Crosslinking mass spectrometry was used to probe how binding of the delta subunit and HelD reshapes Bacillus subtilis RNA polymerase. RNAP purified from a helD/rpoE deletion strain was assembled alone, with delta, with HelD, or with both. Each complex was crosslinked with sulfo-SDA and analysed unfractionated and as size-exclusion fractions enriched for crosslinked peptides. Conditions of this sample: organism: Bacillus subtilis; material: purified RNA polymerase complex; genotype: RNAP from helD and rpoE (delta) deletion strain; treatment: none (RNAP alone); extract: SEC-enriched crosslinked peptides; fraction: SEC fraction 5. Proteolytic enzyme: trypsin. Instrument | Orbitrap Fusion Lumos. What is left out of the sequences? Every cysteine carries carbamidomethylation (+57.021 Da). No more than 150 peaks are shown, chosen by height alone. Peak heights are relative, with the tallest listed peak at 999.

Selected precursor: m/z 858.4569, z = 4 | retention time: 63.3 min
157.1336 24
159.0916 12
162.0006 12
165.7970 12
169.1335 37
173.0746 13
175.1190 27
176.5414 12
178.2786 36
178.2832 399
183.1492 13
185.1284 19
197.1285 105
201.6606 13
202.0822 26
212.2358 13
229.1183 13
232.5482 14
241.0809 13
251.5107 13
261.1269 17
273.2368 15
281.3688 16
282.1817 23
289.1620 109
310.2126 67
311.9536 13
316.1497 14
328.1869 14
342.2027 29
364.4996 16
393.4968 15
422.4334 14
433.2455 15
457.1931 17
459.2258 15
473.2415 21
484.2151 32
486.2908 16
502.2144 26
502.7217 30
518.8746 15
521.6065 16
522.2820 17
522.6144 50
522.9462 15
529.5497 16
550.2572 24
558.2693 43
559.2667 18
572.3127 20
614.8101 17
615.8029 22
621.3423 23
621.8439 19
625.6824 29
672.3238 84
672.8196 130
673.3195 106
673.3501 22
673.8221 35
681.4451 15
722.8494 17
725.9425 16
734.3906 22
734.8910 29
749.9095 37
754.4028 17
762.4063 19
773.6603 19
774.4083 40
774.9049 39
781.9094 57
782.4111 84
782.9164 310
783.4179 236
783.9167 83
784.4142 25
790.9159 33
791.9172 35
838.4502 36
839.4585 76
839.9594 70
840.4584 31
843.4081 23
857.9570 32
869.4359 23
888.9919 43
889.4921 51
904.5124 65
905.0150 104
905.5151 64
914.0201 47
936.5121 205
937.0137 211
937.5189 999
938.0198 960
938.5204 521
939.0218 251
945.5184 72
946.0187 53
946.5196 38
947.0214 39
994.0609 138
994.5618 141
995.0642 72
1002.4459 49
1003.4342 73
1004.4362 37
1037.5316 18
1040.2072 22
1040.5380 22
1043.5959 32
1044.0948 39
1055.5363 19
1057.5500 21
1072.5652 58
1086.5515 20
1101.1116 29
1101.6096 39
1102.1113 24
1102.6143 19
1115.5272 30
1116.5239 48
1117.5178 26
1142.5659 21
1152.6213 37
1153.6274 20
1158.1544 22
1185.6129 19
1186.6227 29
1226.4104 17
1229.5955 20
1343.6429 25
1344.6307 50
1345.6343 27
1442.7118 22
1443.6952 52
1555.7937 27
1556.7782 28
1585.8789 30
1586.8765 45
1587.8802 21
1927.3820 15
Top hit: NSGNKPSWMILDVLPIIPPEIRPM[Oxidation]AQLDGGR (confidence 90%)
Modified residues: oxidation on M24 | Chemical formula: C152H248N42O44S2 | Theoretical neutral mass: 3429.7901 Da | Intensity explained: 9% | Bonds covered: 9 of 30 | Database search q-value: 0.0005 | Order not shown by the fragments: N1-S2, G3-M9, P15-D28
Interpreted peaks:
m/z 175.1190: y1
m/z 289.1620: y3
m/z 202.0822: b2
m/z 1002.4459: b9
m/z 1115.5272: b10
m/z 558.2693: b10++
m/z 614.8101: b11++
m/z 1343.6429: b12
m/z 672.3238: b12++
m/z 1442.7118: b13
m/z 1555.7937: b14
m/z 484.2151: b5-NH3
m/z 159.0916: Imm-W
m/z 672.8196: b12++ isotope
m/z 673.3195: b12++ 2nd isotope
m/z 673.8221: b12++ 3rd isotope